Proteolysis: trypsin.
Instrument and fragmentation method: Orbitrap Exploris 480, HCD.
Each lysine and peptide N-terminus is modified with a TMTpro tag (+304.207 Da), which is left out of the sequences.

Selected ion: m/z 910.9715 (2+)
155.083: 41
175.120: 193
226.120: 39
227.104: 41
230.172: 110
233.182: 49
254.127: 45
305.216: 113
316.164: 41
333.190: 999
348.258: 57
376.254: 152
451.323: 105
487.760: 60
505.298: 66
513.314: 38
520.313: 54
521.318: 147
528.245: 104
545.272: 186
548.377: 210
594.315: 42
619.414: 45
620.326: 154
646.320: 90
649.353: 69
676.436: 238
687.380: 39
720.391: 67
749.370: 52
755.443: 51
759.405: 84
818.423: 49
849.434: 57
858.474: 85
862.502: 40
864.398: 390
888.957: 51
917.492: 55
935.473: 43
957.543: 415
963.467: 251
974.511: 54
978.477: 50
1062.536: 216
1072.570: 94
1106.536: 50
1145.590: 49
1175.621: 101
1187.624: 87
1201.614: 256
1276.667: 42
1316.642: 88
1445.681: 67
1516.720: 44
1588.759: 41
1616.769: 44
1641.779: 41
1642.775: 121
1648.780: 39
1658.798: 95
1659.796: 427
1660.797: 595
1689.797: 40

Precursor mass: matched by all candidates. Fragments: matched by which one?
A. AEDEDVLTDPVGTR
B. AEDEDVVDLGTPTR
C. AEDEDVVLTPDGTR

The answer is C.

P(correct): 0.99
Peak labels: y1 = 175.120, cleaved tag = 305.216, y3-NH3 = 316.164, y3 = 333.190, a1 = 348.258, b1 = 376.254, b2 = 505.298, y5-NH3 = 528.245, y5 = 545.272, b3 = 620.326, y6 = 646.320, b4 = 749.370, y7 = 759.405, y8 = 858.474, b5 = 864.398, a6 = 935.473, y9 = 957.543, b6 = 963.467, b7 = 1062.536, y10 = 1072.570, b8 = 1175.621, y11 = 1201.614, b9 = 1276.667, y12 = 1316.642, y13 = 1445.681